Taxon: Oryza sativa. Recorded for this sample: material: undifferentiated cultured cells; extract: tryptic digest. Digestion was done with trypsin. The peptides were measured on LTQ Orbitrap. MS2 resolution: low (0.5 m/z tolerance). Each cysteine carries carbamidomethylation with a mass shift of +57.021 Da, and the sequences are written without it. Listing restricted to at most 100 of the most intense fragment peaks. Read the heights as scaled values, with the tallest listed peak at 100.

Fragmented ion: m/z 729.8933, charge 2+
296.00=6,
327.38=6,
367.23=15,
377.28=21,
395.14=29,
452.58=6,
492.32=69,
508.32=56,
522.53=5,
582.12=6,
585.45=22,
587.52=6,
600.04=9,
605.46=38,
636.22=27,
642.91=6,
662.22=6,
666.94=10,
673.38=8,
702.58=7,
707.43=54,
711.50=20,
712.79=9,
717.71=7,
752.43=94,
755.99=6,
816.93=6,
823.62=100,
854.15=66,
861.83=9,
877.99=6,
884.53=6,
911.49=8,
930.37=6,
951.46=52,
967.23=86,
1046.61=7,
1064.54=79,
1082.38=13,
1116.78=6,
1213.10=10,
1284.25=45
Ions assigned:
y(4): 492.32
y(5): 605.46
y(6): 752.43
y(7): 823.62
y(8): 951.46
y(9): 1064.54
b(3): 296.00
b(4): 395.14
b(5): 508.32
b(6): 636.22
b(7): 707.43
b(10): 1082.38
y(9)-H2O: 1046.61
a(4): 367.23
y(3) or b(4)-H2O: 377.28
Best hit: (-17.03)-QALVLQAFLDMAR
Estimated confidence: 99%
PTMs: cyclisation to pyroglutamate on the N-terminus | Elemental formula: C66H107N17O18S | Calculated mass: 1457.7701 Da | Share of listed intensity explained: 63%